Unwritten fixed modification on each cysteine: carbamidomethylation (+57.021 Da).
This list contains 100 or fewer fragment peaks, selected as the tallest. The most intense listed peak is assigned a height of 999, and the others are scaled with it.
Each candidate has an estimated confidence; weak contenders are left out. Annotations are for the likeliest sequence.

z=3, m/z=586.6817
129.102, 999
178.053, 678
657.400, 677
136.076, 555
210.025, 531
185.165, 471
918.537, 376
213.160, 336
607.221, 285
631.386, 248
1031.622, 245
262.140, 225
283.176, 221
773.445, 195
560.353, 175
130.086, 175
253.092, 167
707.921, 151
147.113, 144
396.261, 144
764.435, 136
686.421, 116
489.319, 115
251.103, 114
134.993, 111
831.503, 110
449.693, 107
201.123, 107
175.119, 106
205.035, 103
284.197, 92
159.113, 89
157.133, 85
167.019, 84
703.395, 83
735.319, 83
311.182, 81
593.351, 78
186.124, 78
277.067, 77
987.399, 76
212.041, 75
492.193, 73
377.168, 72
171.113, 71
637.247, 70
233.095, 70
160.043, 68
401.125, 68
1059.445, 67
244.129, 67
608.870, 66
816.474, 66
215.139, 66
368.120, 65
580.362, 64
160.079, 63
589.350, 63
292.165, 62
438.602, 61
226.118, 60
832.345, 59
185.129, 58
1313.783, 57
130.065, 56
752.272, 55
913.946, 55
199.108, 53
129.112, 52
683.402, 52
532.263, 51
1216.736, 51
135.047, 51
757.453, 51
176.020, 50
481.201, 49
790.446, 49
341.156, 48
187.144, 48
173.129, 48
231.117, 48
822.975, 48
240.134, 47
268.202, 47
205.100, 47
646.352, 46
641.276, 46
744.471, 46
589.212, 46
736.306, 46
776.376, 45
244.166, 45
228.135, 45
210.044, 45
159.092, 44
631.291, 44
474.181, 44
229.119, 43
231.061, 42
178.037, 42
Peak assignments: 129.10 [y1-H2O]; 129.11 [Imm-R]; 130.09 [y1-NH3]; 147.11 [y1]; 185.17 [a2]; 213.16 [b2]; 283.18 [PGK internal]; 396.26 [PGKI internal]; 489.32 [y4]; 560.35 [y5]; 580.36 [y11^2+]; 608.87 [y12^2+]; 631.39 [y6]; 657.40 [y13^2+]; 707.92 [y14^2+]; 744.47 [y7]; 764.44 [y15-H2O^2+]; 773.45 [y15^2+]; 822.98 [y16^2+]; 831.50 [y8]; 918.54 [y9]; 1031.62 [y10]; 1216.74 [y12]; 1313.78 [y13]
Likeliest peptide: LVMTPGKISSLAASVRK
Conf.: 0.99
Mods: none; Calculated monoisotopic mass: 1757.0233 Da; Bonds covered: 14 of 16; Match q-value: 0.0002; Residues the ladder does not order: S14-R16

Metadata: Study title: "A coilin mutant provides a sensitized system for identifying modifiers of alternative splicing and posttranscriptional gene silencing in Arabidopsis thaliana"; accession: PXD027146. Organism of origin: Arabidopsis thaliana. The sample: strain: Col-0; material: seedlings; time: 2 weeks old. Proteins were subjected to digestion with trypsin. Mass spectrometer Q Exactive, fragmentation HCD.